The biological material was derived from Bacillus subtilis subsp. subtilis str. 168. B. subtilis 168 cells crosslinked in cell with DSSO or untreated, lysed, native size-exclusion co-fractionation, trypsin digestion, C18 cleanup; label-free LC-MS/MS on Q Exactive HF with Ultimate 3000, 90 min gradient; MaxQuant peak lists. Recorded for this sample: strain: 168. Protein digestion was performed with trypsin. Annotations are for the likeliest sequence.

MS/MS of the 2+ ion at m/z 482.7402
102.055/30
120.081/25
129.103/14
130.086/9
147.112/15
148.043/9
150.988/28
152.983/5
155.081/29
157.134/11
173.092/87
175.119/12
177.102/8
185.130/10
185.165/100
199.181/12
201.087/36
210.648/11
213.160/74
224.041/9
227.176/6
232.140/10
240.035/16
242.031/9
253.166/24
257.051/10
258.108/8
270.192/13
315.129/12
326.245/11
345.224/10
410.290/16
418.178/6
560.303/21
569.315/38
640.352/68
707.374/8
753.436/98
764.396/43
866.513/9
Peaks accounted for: 147.112 -> y1 +K, 560.303 -> y5, 707.374 -> y6 +F, 764.396 -> y7 +G, 201.087 -> b2 +AE, 258.108 -> b3 +G, 129.103 -> y1-H2O, 130.086 -> y1-NH3, 173.092 -> a2, 315.129 -> GNE(me) internal, 102.055 -> imm. E, 120.081 -> imm. F
Sequences that fit:
1) AEGFGNE(me)VK: 85%
Chemical formula: C42H65N11O15; Monoisotopic mass: 963.4662 Da; Matched intensity: 32%; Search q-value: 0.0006; Protein: Glutamyl-tRNA(Gln) amidotransferase subunit A (gatA, O06491)